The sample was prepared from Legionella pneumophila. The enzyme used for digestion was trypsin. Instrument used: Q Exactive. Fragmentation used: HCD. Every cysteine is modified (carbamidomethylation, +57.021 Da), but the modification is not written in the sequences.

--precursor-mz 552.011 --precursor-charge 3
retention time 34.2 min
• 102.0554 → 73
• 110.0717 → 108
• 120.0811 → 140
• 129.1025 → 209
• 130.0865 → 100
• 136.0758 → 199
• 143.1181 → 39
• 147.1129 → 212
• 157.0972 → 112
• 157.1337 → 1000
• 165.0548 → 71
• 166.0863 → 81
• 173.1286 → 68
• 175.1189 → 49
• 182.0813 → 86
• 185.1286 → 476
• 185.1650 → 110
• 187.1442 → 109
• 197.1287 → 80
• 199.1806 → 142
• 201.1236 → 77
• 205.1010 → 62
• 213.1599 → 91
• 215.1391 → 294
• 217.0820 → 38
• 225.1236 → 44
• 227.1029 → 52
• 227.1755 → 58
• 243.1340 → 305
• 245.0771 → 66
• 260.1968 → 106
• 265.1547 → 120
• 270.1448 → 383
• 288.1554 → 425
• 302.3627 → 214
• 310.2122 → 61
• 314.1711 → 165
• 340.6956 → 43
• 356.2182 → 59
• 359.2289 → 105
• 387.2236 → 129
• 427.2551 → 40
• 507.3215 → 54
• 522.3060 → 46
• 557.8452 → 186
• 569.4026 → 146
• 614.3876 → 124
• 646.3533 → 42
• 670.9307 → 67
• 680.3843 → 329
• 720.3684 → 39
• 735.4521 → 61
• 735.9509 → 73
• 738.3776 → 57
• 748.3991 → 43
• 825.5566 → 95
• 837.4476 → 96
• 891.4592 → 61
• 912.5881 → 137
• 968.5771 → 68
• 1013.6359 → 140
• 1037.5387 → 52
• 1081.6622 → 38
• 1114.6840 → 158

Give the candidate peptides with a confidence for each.
ALELITTSGAKPVLIK [secure, 99%]

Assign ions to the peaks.
102.0554 (immonium E), 129.1025 (y1-H2O), 130.0865 (y1-NH3), 147.1129 (y1), 157.1337 (a2), 185.1286 (b2), 187.1442 (y3++), 260.1968 (y2), 310.2122 (PVL internal), 314.1711 (b3), 356.2182 (LEL internal), 427.2551 (b4), 507.3215 (y10++), 557.8452 (y11++), 569.4026 (y5), 614.3876 (y12++), 670.9307 (y13++), 735.4521 (y14++), 735.9509 (y14++ isotope), 825.5566 (y8), 912.5881 (y9), 1013.6359 (y10), 1114.6840 (y11)

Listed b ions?
b2, b3 and b4.

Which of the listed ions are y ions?
y1, y2, y3, y5, y8, y9, y10, y11, y12, y13 and y14.